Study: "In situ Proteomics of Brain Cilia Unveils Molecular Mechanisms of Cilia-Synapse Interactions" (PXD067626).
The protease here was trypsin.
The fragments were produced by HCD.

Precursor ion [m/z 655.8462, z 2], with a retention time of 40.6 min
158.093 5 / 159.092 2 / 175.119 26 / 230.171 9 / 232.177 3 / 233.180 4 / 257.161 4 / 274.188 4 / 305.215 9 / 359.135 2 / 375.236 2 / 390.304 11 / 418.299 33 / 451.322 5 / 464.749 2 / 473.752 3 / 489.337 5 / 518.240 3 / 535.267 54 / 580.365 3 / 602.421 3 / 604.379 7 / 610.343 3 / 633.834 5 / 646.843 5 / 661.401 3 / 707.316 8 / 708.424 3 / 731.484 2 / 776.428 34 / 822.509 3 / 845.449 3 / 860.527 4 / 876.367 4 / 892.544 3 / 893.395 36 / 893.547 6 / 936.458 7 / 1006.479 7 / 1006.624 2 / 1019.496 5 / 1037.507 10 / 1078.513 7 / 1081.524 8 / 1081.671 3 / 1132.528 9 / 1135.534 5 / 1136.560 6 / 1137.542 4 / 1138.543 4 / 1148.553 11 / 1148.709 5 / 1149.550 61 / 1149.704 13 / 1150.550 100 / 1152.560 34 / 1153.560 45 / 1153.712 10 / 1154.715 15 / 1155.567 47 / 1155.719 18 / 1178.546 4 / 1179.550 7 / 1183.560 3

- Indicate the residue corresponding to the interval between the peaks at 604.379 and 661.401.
  The interval measures 57.022 and matches glycine (G), residue mass 57.021.

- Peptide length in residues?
  The peptide is 8 residues long.

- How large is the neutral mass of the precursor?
  1309.678 Da, found by subtracting 1.00728 from the m/z and multiplying the difference by 2.

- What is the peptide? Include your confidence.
  (tmtpro)-IWGDC(cam)TVR
How sure: almost certain, 99%

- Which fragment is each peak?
  175.119: y1+; 274.188: y2+; 375.236: y3+; 535.267: y4+; 707.316: y6+; 893.395: y7+; 418.299: b1+; 604.379: b2+; 661.401: b3+; 776.428: b4+; 936.458: b5+; 1037.507: b6+; 158.093: y1-NH3+; 257.161: y2-NH3+; 518.240: y4-NH3+; 876.367: y7-NH3+; 1019.496: b6-H2O+; 390.304: a1+; 646.843: precursor-H2O++; 359.135: int. WGD; 159.092: Imm-W; 305.215: whole tag

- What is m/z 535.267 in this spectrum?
  That peak, m/z 535.267, is y4+: the last 4 residues (CTVR), charge 1+.